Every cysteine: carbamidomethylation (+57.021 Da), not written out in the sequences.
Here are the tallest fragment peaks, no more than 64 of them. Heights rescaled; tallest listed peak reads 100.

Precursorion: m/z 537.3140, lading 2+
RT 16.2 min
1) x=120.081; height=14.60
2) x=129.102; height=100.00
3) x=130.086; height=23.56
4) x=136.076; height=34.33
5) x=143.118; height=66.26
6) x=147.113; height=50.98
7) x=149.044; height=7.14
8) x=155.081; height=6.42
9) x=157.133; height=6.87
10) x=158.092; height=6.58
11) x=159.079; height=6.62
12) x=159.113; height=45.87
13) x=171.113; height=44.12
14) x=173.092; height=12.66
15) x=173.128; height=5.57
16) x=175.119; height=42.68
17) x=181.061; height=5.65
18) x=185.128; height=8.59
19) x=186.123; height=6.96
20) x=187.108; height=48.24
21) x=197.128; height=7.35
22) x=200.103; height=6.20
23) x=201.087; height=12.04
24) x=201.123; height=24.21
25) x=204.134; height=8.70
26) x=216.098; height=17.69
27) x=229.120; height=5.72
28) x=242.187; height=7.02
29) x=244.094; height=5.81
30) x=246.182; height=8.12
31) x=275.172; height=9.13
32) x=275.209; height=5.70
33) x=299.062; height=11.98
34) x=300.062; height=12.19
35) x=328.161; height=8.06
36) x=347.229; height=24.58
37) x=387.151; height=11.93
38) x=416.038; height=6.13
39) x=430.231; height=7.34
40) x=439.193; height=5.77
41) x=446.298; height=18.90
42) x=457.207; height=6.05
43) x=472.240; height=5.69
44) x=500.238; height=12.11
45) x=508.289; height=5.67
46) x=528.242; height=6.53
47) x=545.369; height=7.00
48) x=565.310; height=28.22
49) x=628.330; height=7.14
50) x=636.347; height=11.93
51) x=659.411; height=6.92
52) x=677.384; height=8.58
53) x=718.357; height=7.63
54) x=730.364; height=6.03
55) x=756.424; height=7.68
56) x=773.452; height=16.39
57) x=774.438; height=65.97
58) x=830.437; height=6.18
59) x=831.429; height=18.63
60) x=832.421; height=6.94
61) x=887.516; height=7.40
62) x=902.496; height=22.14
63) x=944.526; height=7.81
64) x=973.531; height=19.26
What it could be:
1. SVIPSSDIKK (confident)
Backbone bonds with an ion: 5 of 9
Precursor neutral mass: 1072.613 Da
Order taken from the database: S1-V2, S5-I8
Peak assignments: y1 147.113, y2 275.209, y6 677.384, y7 774.438, y8 887.516, b2 187.108, y1-H2O 129.102, y1-NH3 130.086, y7-H2O 756.424, a2 159.113, int. PSSD 387.151, int. PSSDI 500.238, int. PSSDIK 628.330

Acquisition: Proteins were digested with trypsin. Tandem mass spectra were obtained on Q Exactive HF by means of HCD fragmentation.